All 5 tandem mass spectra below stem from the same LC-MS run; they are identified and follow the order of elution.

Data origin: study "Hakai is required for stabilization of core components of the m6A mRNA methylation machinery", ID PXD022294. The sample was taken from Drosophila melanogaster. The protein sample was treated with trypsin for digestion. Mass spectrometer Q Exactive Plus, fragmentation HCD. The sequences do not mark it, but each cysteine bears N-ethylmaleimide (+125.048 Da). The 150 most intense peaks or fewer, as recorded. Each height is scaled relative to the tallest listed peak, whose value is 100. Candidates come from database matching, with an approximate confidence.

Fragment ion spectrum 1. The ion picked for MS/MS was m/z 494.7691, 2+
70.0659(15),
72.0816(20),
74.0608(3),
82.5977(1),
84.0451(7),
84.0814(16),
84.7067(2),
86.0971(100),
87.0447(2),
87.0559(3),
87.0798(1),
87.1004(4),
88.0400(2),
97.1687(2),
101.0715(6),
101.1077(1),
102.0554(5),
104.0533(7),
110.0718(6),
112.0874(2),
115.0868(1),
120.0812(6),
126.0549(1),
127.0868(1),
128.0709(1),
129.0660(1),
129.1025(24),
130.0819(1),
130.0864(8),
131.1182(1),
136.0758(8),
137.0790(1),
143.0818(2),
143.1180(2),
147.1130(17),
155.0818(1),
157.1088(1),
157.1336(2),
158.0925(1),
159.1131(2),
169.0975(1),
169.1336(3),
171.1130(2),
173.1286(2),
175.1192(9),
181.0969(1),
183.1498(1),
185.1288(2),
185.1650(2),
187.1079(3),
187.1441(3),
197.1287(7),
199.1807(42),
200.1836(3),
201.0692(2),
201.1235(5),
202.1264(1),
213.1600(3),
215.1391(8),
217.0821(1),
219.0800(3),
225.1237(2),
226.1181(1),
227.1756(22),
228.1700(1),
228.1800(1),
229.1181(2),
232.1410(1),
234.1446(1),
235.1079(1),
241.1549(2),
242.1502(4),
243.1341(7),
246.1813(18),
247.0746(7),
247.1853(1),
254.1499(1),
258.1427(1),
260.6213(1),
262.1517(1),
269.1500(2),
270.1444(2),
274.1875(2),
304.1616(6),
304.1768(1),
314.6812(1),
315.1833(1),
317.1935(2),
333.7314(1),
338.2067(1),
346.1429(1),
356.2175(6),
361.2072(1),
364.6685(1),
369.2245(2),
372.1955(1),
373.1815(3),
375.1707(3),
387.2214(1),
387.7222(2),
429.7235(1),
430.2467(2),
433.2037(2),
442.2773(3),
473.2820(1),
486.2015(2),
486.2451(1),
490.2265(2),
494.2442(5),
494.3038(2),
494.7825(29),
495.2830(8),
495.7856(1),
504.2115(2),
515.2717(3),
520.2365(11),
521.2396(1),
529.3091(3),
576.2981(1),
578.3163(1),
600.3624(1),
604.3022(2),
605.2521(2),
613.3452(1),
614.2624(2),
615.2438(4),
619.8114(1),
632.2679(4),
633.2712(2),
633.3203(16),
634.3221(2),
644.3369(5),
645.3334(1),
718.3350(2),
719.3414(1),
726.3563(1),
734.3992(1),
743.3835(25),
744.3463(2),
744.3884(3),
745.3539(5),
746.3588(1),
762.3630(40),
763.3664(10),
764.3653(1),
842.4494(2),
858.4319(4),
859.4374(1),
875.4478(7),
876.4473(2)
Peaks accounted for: 84.0451 is imm E-H2O, 86.0971 is imm L/I, 102.0554 is imm E, 112.0874 is imm R-NH3, 157.1088 is y1-H2O, 158.0925 is y1-NH3, 173.1286 is int. LS-CO, 175.1192 is y1, 199.1807 is a2, 200.1836 is a2 iso1, 201.1235 is int. LS, 202.1264 is int. LS iso1, 215.1391 is int. LE-CO, 217.0821 is int. SE, 225.1237 is int. LE-H2O, 227.1756 is b2, 228.1800 is b2 iso1, 243.1341 is int. LE, 260.6213 is y4^2, 304.1616 is y2, 338.2067 is b3-H2O, 356.2175 is b3, 433.2037 is y3, 520.2365 is y4, 521.2396 is y4 iso1, 633.3203 is y5, 634.3221 is y5 iso1, 744.3463 is y6-H2O, 762.3630 is y6, 763.3664 is y6 iso1, 764.3653 is y6 iso2, 875.4478 is y7, 876.4473 is y7 iso1
Best hit: LLELSEER
Estimated confidence: 99%
Next best: none
Molecular formula: C42H73N11O16
Backbone bonds with an ion: 7 of 7
Probably mixed in: RFPNIDVK, charge 2, m/z 494.78; its peaks: 147.1130 is y1, 246.1813 is y2, 304.1768 is b2, 361.2072 is y3, 515.2717 is b4, 743.3835 is b6, 842.4494 is b7

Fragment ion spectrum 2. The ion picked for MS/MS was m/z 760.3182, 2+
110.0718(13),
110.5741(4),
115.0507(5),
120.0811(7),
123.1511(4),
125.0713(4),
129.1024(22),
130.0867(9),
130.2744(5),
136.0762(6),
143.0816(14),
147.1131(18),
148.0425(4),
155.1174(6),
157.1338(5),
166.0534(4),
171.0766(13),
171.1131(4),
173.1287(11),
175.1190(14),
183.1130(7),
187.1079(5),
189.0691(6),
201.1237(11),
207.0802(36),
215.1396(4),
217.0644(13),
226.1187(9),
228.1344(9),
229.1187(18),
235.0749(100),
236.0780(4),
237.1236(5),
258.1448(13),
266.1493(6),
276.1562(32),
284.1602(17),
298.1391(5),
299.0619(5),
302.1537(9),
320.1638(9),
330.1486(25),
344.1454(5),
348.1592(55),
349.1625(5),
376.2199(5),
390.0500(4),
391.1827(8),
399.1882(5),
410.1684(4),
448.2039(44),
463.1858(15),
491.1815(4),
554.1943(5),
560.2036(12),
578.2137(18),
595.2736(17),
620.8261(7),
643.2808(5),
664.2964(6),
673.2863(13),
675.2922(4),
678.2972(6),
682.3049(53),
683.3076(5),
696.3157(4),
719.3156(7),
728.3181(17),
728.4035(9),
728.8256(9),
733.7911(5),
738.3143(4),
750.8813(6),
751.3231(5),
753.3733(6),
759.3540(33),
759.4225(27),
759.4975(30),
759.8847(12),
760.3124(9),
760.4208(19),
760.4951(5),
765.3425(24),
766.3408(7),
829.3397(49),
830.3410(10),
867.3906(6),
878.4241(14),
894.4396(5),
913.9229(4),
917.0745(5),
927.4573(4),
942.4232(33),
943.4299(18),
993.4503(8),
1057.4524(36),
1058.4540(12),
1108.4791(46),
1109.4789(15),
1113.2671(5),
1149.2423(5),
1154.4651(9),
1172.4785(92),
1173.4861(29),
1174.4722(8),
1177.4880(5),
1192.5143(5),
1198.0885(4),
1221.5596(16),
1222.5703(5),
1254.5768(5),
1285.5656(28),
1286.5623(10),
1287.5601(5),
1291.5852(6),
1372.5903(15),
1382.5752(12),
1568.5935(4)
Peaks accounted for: 120.0811 is imm F, 129.1024 is y1-H2O, 130.0867 is y1-NH3, 147.1131 is y1, 171.0766 is b2-CH4SO, 173.1287 is int. SI-CO, 183.1130 is int. SI-H2O, 201.1237 is int. SI, 207.0802 is a2, 217.0644 is b2-H2O, 229.1187 is int. ID, 235.0749 is b2, 236.0780 is b2 iso1, 258.1448 is y2-H2O, 276.1562 is y2, 284.1602 is b3-CH4SO, 320.1638 is a3, 330.1486 is b3-H2O, 344.1454 is int. IDD, 348.1592 is b3, 349.1625 is b3 iso1, 391.1827 is y3, 399.1882 is b4-CH4SO, 448.2039 is y4, 463.1858 is b4, 491.1815 is int. DDIM[Oxidation], 560.2036 is b5-H2O, 578.2137 is b5, 595.2736 is y5, 643.2808 is y11^2, 664.2964 is y6-H2O, 673.2863 is b6-H2O, 682.3049 is y6, 683.3076 is y6 iso1, 728.3181 is p-CH4SO^2, 728.8256 is p-CH4SO^2 iso1, 765.3425 is y7-CH4SO, 766.3408 is y7-CH4SO iso1, 829.3397 is y7, 830.3410 is y7 iso1, 878.4241 is y8-CH4SO, 942.4232 is y8, 943.4299 is y8 iso1, 993.4503 is y9-CH4SO, 1057.4524 is y9, 1058.4540 is y9 iso1, 1108.4791 is y10-CH4SO, 1109.4789 is y10-CH4SO iso1, 1154.4651 is y10-H2O, 1172.4785 is y10, 1173.4861 is y10 iso1, 1221.5596 is y11-CH4SO, 1222.5703 is y11-CH4SO iso1, 1285.5656 is y11, 1286.5623 is y11 iso1, 1287.5601 is y11 iso2, 1372.5903 is y12
Best hit: M[Oxidation]SIDDIM[Oxidation]SFGDEK
Estimated confidence: 99%
Next best: none
Molecular formula: C62H98N14O26S2
Backbone bonds with an ion: 12 of 12

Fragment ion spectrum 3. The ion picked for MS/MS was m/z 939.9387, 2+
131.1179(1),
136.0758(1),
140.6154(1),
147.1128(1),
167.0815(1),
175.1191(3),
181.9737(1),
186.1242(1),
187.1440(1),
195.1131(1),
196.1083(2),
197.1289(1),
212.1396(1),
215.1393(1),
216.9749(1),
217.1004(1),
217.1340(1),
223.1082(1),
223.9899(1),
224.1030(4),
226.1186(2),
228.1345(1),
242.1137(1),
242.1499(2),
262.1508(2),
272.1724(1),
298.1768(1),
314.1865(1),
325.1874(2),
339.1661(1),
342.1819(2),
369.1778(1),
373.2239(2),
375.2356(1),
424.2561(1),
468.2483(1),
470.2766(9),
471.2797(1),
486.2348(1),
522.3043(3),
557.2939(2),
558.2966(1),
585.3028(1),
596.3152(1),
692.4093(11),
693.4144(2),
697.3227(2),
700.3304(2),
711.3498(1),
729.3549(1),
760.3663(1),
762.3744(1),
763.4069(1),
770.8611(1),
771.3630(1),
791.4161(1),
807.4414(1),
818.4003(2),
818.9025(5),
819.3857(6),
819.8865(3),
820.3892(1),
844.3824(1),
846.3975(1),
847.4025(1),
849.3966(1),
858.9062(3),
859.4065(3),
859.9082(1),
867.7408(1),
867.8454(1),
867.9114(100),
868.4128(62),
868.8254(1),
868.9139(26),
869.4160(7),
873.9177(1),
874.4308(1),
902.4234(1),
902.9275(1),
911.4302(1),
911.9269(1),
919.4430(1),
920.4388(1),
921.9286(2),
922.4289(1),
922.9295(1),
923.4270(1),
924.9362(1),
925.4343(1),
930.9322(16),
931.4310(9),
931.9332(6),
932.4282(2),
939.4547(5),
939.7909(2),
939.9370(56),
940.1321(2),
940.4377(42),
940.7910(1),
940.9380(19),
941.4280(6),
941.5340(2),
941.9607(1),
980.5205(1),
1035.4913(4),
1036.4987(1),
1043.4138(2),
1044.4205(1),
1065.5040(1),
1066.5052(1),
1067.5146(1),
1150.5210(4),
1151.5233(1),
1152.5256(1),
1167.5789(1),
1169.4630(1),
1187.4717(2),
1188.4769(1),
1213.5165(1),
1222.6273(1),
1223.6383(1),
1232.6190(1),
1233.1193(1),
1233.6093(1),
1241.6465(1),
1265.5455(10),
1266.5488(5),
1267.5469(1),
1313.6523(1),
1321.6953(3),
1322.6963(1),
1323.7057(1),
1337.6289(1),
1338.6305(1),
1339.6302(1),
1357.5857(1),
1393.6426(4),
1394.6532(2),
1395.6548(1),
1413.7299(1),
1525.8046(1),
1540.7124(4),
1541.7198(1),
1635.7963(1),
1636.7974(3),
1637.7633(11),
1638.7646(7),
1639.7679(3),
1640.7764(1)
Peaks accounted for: 175.1191 is y1, 195.1131 is int. PP, 224.1030 is b3-H2O, 242.1137 is b3, 262.1508 is y2, 339.1661 is b4, 342.1819 is int. PPF, 373.2239 is int. PFK, 375.2356 is y3, 470.2766 is int. PPFK, 471.2797 is int. PPFK iso1, 486.2348 is b5, 522.3043 is y4, 585.3028 is int. PPFKD, 596.3152 is b6-H2O, 692.4093 is y6, 693.4144 is y6 iso1, 697.3227 is y11^2, 700.3304 is int. PPFKDD, 711.3498 is b7-H2O, 729.3549 is b7, 770.8611 is y12^2, 771.3630 is y12^2 iso1, 807.4414 is y7, 819.3857 is y13^2, 819.8865 is y13^2 iso1, 820.3892 is y13^2 iso2, 844.3824 is b8, 858.9062 is y14-H2O^2, 859.4065 is y14-H2O^2 iso1, 859.9082 is y14-H2O^2 iso2, 867.9114 is y14^2, 868.4128 is y14^2 iso1, 868.9139 is y14^2 iso2, 869.4160 is y14^2 iso3, 902.4234 is y15-H2O^2, 902.9275 is y15-H2O^2 iso1, 911.4302 is y15^2, 911.9269 is y15^2 iso1, 930.9322 is p-H2O^2, 931.4310 is p-H2O^2 iso1, 931.9332 is p-H2O^2 iso2, 932.4282 is p-H2O^2 iso3, 939.9370 is p^2, 940.4377 is p^2 iso1, 940.9380 is p^2 iso2, 1035.4913 is y8, 1036.4987 is y8 iso1, 1150.5210 is y9, 1151.5233 is y9 iso1, 1152.5256 is y9 iso2, 1169.4630 is b10-H2O, 1187.4717 is b10, 1188.4769 is b10 iso1, 1265.5455 is y10, 1266.5488 is y10 iso1, 1267.5469 is y10 iso2, 1357.5857 is b12, 1393.6426 is y11, 1394.6532 is y11 iso1, 1395.6548 is y11 iso2, 1540.7124 is y12, 1541.7198 is y12 iso1, 1637.7633 is y13, 1638.7646 is y13 iso1, 1639.7679 is y13 iso2, 1640.7764 is y13 iso3
Best hit: GSPPFKDDCDGIFISR
Estimated confidence: 99%
Next best: none
Molecular formula: C83H123N21O27S
Backbone bonds with an ion: 14 of 15

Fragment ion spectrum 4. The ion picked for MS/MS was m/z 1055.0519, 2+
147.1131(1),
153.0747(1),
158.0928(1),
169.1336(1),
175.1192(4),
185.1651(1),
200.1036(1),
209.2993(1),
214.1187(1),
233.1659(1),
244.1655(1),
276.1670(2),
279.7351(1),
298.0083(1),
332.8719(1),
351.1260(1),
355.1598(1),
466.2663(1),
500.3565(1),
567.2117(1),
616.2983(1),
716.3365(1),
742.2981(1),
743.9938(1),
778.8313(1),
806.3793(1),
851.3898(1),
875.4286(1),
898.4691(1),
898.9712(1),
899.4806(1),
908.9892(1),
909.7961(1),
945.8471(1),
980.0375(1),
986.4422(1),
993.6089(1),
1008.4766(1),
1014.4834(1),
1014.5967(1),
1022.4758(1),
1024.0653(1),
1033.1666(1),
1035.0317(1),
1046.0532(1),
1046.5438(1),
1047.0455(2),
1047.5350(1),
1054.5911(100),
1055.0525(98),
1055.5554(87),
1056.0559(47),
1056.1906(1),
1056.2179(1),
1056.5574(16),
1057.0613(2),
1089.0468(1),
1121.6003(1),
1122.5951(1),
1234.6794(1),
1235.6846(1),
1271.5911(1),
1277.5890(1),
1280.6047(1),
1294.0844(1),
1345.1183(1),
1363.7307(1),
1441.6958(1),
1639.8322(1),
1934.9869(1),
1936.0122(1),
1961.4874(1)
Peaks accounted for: 158.0928 is y1-NH3, 175.1192 is y1, 500.3565 is y4, 875.4286 is b7, 898.4691 is y14^2, 898.9712 is y14^2 iso1, 899.4806 is y14^2 iso2, 1046.0532 is p-H2O^2, 1046.5438 is p-NH3^2, 1047.0455 is p-NH3^2 iso1, 1055.0525 is p^2, 1055.5554 is p^2 iso1, 1056.0559 is p^2 iso2, 1056.5574 is p^2 iso3, 1121.6003 is y9, 1122.5951 is y9 iso1, 1234.6794 is y10, 1235.6846 is y10 iso1, 1363.7307 is y11, 1639.8322 is y13, 1934.9869 is b16
Best hit: LAERFEEISYNQELLVR
Estimated confidence: 90%
Next best: none
Molecular formula: C94H149N25O30
Backbone bonds with an ion: 7 of 16

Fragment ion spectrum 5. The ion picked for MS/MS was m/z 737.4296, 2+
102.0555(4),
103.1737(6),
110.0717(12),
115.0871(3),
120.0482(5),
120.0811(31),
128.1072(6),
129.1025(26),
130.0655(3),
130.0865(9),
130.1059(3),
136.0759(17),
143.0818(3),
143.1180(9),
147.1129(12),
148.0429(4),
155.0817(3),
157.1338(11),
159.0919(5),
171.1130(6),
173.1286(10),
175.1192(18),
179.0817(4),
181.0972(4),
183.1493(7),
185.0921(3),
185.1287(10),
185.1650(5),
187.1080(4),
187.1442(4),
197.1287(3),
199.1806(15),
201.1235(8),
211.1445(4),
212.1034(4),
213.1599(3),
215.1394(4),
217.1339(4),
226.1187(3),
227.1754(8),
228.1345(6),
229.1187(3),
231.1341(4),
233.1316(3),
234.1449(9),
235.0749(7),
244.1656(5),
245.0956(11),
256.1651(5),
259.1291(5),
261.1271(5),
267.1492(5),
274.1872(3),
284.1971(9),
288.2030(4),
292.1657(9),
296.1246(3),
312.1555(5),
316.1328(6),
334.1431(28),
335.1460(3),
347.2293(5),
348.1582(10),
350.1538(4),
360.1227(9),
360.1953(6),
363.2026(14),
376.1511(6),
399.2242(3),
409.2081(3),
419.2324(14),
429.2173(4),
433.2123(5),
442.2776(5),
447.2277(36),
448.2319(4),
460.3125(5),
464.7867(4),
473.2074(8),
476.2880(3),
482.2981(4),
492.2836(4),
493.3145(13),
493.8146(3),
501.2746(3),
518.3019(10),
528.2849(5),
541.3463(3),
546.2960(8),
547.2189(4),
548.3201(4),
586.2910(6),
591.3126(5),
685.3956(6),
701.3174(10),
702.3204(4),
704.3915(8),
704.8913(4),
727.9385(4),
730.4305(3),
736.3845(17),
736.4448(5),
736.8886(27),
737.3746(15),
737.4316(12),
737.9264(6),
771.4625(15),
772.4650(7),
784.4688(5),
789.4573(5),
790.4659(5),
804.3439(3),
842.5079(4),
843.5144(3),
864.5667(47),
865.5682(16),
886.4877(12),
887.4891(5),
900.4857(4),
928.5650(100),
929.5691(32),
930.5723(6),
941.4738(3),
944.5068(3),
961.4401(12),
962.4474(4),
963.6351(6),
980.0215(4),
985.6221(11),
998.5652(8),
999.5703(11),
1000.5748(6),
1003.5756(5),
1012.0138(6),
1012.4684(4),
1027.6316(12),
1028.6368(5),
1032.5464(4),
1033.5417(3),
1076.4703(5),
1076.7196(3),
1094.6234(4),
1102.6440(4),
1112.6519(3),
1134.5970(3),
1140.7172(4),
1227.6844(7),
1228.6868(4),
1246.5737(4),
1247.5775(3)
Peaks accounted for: 175.1192 is y1, 187.1080 is b2, 288.2030 is y2, 316.1328 is b3-H2O, 334.1431 is b3, 335.1460 is b3 iso1, 348.1582 is int. SM[Oxidation]I, 360.1953 is int. M[Oxidation]IV, 419.2324 is a4, 429.2173 is b4-H2O, 447.2277 is b4, 448.2319 is b4 iso1, 464.7867 is y8^2, 482.2981 is b5-CH4SO, 518.3019 is a5, 528.2849 is b5-H2O, 546.2960 is b5, 737.4316 is p^2, 864.5667 is y8-CH4SO, 865.5682 is y8-CH4SO iso1, 928.5650 is y8, 929.5691 is y8 iso1, 930.5723 is y8 iso2, 963.6351 is y9-CH4SO, 1027.6316 is y9, 1028.6368 is y9 iso1, 1076.7196 is y10-CH4SO, 1140.7172 is y10
Best hit: VSM[Oxidation]IVPIVM[Oxidation]LAIR
Estimated confidence: 99%
Next best: none
Molecular formula: C66H120N16O17S2
Backbone bonds with an ion: 6 of 12